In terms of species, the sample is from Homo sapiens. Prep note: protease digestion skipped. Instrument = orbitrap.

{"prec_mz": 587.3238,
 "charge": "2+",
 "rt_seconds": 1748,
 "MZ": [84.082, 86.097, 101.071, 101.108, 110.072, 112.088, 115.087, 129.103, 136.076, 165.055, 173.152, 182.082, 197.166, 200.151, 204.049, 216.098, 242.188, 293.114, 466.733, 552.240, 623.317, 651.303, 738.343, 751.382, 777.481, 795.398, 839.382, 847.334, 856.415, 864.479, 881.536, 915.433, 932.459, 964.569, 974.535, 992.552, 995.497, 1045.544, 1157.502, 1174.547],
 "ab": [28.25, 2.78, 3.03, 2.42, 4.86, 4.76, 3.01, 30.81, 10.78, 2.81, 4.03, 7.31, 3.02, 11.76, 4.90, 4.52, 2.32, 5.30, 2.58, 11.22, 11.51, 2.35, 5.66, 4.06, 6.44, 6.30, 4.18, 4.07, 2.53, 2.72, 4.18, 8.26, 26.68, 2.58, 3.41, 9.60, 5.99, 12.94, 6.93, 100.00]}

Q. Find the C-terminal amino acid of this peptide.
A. Tyrosine, i.e. Y.

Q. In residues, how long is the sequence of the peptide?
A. It contains 9 residues.

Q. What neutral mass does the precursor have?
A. Multiplying (m/z − 1.00728) by 2 gives a neutral mass of 1172.633 Da.

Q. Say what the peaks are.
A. 182.082 -> y1; 795.398 -> y6; 932.459 -> y7; 466.733 -> y7^2; 1045.544 -> y8; 242.188 -> b2; 777.481 -> b6; 992.552 -> b8; 293.114 -> y2-NH3; 915.433 -> y7-NH3; 101.108 -> a1; 964.569 -> a8; 84.082 -> imm(K-NH3); 86.097 -> imm(L/I); 101.071 -> imm(Q); 110.072 -> imm(H); 112.088 -> imm(R-NH3); 136.076 -> imm(Y)

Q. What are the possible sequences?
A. KLHRLESQY
Match probability: 90%
Next best: KIHIRENTY (10%)
More than one peptide fits the precursor and some of the fragments.

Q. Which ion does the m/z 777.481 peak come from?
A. The ion b6 gives the peak at m/z 777.481; it corresponds to the first 6 residues (KLHRLE), charge 1+.

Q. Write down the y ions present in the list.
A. y1, y6, y7 and y8.

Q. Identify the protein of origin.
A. Dystonin (DST, Q03001), residues 676 to 684.

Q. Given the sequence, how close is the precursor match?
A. Calc. m/z 587.3224, error +2.4 ppm.